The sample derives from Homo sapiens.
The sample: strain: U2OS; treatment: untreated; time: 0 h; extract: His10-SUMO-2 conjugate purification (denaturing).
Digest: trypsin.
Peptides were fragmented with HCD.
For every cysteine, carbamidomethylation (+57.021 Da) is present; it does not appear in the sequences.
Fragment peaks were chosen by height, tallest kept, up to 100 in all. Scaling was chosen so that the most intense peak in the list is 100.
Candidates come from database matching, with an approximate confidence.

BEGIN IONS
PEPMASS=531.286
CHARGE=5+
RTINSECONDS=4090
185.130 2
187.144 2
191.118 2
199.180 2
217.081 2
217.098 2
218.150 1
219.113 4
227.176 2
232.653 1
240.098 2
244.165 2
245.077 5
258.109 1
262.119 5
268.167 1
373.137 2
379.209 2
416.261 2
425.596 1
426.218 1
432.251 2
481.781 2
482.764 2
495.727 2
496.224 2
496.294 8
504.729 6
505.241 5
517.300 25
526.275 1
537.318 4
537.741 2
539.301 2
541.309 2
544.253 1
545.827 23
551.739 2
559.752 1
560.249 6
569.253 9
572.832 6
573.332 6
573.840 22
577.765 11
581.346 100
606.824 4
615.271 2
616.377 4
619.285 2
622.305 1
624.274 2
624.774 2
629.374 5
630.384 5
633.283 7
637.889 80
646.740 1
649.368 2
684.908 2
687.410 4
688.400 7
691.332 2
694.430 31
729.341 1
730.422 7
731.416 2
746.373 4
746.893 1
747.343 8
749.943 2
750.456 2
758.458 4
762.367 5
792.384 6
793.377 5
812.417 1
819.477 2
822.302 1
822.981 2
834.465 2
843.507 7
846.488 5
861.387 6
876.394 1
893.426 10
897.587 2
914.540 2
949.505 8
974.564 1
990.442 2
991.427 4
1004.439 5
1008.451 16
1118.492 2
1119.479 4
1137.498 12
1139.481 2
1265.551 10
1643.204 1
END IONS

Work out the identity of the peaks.
496.29 is y8(2+), 545.83 is y9(2+), 581.35 is y10(2+), 637.89 is y11(2+), 425.60 is y11(3+), 694.43 is y12(2+), 758.46 is y13(2+), 822.98 is y14(2+), 262.12 is b2, 691.33 is b5, 792.38 is b6, 893.43 is b7, 1008.45 is b8, 504.73 is b8(2+), 1137.50 is b9, 569.25 is b9(2+), 1265.55 is b10, 633.28 is b10(2+), 846.49 is y7-17, 537.32 is y9-17(2+), 572.83 is y10-17(2+), 629.37 is y11-17(2+), 749.94 is y13-17(2+), 876.39 is b7-17, 990.44 is b8-18, 991.43 is b8-17, 495.73 is b8-18(2+), 1119.48 is b9-18, 560.25 is b9-18(2+), 624.27 is b10-18(2+), 624.77 is b10-17(2+), 185.13 is internal-LA, 199.18 is internal-LL-28, 217.08 is internal-TD, 227.18 is internal-LL, 240.10 is internal-EQ-18, 245.08 is internal-DE, 258.11 is internal-EQ, 373.14 is internal-DEQ, 573.33 is y10-17(2+) iso1

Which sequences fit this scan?
FNSRWTTDEQLLAVQAIRRYGK
P(correct): 99%
Close rivals: none in contention
Apparently also in the isolation window: FALNSLLQR [z=2] - 219.11 is b2, 416.26 is y3, 616.38 is y5, 730.42 is y6, 843.51 is y7, 914.54 is y8